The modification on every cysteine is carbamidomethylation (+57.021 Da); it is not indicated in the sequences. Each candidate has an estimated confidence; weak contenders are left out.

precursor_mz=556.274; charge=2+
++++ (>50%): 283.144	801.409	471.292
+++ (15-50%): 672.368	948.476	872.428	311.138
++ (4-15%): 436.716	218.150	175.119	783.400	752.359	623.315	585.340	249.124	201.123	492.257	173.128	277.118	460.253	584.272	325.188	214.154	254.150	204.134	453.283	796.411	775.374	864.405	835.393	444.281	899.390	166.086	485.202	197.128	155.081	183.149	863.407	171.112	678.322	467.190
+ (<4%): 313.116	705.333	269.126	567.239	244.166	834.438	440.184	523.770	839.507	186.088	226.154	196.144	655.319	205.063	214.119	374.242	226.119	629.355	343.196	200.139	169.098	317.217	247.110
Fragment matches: 218.15 is y2 | 317.22 is y3 | 374.24 is y4 | 471.29 is y5 | 585.34 is y6 | 672.37 is y7 | 801.41 is y8 | 948.48 is y9 | 311.14 is b2 | 440.18 is b3 | 200.14 is y2-H2O | 201.12 is y2-NH3 | 783.40 is y8-H2O | 283.14 is a2 | 155.08 is internal-PG | 171.11 is internal-VA | 249.12 is internal-FE-CO | 254.15 is internal-PGV | 269.13 is internal-NPG | 277.12 is internal-FE | 325.19 is internal-PGVA
Proposed peptide: YFESNPGVAK 0.99
Molecular formula: C51H74N12O16
Calculated monoisotopic mass: 1110.5346 Da
Intensity explained: 62%
Bond coverage: 8 of 9
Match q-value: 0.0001
Precursor neutral mass: 1110.533 Da
Residues the ladder does not order: A9-K10

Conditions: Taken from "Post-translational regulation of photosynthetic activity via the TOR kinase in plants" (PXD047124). The sample was obtained from Nicotiana benthamiana. The study asks how TOR kinase regulates the chloroplast ppGpp synthase RSH3. Proteomic runs in Nicotiana benthamiana leaves test proximity labelling of proteins by TurboID-LST8 against a TurboID-YFP control (with or without co-expressed RSH3-GFP, 30 min or 2 h biotin). They also map phosphosites on immunoprecipitated RSH3 N-terminal region-GFP after TOR inhibition with AZD-8055 or a mock control. Recorded for this sample: material: leaf; treatment: biotin labelling; time: 2 h; extract: streptavidin enrichment of biotinylated proteins. For digestion, trypsin was used. The mass spectrometer used was Q Exactive, with HCD as the fragmentation method.